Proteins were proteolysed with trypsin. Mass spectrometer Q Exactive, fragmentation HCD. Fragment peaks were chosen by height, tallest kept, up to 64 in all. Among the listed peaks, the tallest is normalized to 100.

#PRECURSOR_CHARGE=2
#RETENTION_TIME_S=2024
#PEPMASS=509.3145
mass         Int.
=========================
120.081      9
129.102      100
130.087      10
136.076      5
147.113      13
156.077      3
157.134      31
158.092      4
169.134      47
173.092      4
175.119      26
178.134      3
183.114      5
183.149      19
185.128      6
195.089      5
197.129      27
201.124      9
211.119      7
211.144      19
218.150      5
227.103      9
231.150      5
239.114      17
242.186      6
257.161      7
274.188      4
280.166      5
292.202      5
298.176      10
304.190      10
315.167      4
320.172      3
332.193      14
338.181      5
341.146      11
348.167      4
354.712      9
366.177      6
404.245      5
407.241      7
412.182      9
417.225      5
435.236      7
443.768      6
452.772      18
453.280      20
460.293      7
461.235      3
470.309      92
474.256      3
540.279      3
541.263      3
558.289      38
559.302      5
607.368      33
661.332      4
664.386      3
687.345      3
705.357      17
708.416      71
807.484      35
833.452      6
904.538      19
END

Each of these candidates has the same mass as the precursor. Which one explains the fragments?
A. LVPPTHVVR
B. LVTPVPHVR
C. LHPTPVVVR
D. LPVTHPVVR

Answer: D

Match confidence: firm, 99%
Annotated peaks: 470.309 (y4+) | 708.416 (y6+) | 169.134 (int PV-CO) | 807.484 (y7+) | 607.368 (y5+) | 197.129 (int PV) | 175.119 (y1+) | 453.280 (y4-NH3+) | 183.149 (a2+) | 211.144 (b2+) | 904.538 (y8+) | 452.772 (y8++) | 239.114 (int TH) | 298.176 (int PVT) | 304.190 (y5++) | 354.712 (y6++) | 201.124 (int VT) | 435.236 (int PVTH) | 211.119 (int TH-CO) | 257.161 (y2-NH3+) | 443.768 (y8-H2O++) | 183.114 (int VT-H2O) | 404.245 (y7++) | 338.181 (int VTH) | 280.166 (int PVT-H2O) | 292.202 (b3-H2O+) | 158.092 (y1-NH3+) | 274.188 (y2+) | 320.172 (int VTH-H2O)